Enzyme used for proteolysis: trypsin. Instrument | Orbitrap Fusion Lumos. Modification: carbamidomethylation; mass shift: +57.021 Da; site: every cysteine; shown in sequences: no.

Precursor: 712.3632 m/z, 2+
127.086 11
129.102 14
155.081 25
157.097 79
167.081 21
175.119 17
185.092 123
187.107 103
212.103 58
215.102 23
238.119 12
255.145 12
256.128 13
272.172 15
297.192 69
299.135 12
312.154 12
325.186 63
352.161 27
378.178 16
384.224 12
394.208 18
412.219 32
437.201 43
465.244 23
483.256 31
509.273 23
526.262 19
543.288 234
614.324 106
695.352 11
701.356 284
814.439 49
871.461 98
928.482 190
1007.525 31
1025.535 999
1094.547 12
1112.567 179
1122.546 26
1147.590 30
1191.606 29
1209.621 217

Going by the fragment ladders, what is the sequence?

Given a precursor m/z of 712.3632 and a charge of 2+, the neutral mass equals 1422.712 Da.

y series, reading in from the C-terminus, initial value water plus a proton (19.018):
y1 175.119: +156.101 = R
y2 272.172: +97.053 = P
y ion 543.288: +271.116 = a gap, perhaps D + R
y ion 614.324: +71.036 = A
y ion 701.356: +87.032 = S
y ion 814.439: +113.083 = L/I
y ion 871.461: +57.022 = G
y ion 928.482: +57.021 = G
y ion 1025.535: +97.053 = P
y ion 1112.567: +87.032 = S
y ion 1209.621: +97.054 = P
Whole peptide (MH+) minus the last y ion: 214.10 = a gap, perhaps D + V

The b ions, taken from the N-terminus, build up from a proton (1.007):
b2 215.102: +214.095 = a gap, perhaps D + V
b3 312.154: +97.052 = P

These steps get as far as [gap 214.095]PSPGGLSA[gap 271.116]PR, leaving the gaps open. Any L could be I.

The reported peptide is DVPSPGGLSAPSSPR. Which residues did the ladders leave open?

214.095 Da is DV, whose residues add up to 214.095.
271.116 Da is PSS, whose residues add up to 271.117.
The peptide's calculated mass is 1422.710 Da.

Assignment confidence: high
Assignments: 1025.535 (y11+) | 701.356 (y7+) | 543.288 (y5+) | 1209.621 (y13+) | 928.482 (y10+) | 1112.567 (y12+) | 185.092 (int PS) | 614.324 (y6+) | 187.107 (a2+) | 871.461 (y9+) | 157.097 (int PS-CO) | 325.186 (int PGGL) | 212.103 (int PGG) | 814.439 (y8+) | 412.219 (int PGGLS) | 483.256 (int PGGLSA) | 1007.525 (y11-H2O+) | 1191.606 (y13-H2O+) | 155.081 (int PG) | 215.102 (b2+) | 509.273 (int PSPGGL) | 167.081 (int PS-H2O) | 526.262 (y5-NH3+) | 175.119 (y1+) | 272.172 (y2+) | 256.128 (int SAP) | 299.135 (int SPGG) | 312.154 (b3+) | 238.119 (int SAP-H2O) | 255.145 (y2-NH3+) | 1094.547 (y12-H2O+) | 127.086 (int PG-CO)